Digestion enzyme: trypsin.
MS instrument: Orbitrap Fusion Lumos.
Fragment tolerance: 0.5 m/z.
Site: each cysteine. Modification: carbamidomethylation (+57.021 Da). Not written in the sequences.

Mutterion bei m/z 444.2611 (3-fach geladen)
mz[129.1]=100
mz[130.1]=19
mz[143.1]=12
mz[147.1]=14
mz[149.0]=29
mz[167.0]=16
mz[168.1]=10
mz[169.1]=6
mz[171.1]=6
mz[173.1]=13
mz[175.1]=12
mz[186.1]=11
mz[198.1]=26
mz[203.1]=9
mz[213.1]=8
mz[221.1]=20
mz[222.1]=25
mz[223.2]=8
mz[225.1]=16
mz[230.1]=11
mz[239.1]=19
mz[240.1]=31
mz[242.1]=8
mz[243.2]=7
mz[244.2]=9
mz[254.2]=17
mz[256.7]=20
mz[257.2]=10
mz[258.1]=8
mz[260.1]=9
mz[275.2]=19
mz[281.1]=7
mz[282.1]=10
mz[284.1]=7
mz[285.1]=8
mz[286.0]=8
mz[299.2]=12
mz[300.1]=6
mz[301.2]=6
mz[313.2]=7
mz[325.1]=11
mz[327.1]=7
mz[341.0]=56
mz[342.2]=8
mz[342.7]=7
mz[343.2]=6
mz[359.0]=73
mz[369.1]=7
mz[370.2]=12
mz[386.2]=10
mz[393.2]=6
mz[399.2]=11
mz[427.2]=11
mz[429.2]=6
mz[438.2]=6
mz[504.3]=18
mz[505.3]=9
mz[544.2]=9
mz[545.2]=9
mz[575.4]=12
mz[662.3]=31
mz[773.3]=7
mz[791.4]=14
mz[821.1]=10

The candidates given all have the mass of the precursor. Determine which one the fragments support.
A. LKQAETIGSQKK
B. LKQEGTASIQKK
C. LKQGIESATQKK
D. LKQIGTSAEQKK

Candidate C: LKQGIESATQKK.

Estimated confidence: 99%
Explained peaks:
147.1: y1
275.2: y2
504.3: y4
575.4: y5
662.3: y6
791.4: y7
242.1: b2
427.2: b4
129.1: y1-H2O
257.2: y2-H2O
386.2: y3-NH3
773.3: y7-H2O
225.1: b2-NH3
399.2: a4